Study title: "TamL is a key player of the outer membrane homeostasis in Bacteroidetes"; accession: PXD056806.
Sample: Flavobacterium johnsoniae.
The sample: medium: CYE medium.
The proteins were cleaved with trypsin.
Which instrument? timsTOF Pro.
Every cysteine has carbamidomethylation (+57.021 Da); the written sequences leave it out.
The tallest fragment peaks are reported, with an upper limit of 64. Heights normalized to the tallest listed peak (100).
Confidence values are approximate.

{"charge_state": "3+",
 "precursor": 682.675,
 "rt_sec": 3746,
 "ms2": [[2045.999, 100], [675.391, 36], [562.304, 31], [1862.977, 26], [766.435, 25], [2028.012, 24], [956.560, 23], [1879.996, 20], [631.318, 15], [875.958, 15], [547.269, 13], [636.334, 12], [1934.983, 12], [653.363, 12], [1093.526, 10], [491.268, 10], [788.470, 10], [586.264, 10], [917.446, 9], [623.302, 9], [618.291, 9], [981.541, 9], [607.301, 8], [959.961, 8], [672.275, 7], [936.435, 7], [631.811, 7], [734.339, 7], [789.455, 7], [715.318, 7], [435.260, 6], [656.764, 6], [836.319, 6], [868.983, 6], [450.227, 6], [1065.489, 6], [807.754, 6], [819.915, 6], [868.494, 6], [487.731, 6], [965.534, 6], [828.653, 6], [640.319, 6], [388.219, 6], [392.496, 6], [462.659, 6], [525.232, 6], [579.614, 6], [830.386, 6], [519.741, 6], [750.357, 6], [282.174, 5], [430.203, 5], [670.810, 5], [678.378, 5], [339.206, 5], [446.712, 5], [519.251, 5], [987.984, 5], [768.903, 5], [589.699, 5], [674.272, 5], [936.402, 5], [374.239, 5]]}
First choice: KSFSWNWENTLNYTKK
Probability correct: 0.90
Formula: C95H136N24O27
Monoisotopic mass: 2045.0007 Da
Explained intensity: 29%
Cleavages seen: 6 of 15
Residues whose order the peaks leave open: K1-S4, W5-N6, N9-T10, N12-K16
Ion assignments:
2046.00,prec
766.44,y6
636.33,y5-NH3
653.36,y5
491.27,y8²⁺
981.54,y8
936.44,b7
450.23,b4
1065.49,b8
640.32,y10-NH3²⁺
750.36,b6